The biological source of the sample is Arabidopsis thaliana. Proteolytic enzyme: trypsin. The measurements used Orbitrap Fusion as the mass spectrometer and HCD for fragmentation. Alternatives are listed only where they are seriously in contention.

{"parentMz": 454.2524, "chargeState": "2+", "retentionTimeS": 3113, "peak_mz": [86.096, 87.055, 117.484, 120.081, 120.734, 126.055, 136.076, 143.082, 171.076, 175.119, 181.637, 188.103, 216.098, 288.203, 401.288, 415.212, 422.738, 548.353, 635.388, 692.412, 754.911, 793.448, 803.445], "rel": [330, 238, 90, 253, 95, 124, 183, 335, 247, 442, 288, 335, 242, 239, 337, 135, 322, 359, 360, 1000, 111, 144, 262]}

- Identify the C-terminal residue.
  Arginine, R.

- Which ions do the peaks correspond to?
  {"imm. L/I": 86.096, "a1": 87.055, "imm. F": 120.081, "y1": 175.119, "a2": 188.103, "b2": 216.098, "y2": 288.203, "y3": 401.288, "y4": 548.353, "y5": 635.388, "y6": 692.412}

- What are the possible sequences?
  - NTGSFLLR | confident

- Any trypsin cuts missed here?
  Zero missed sites.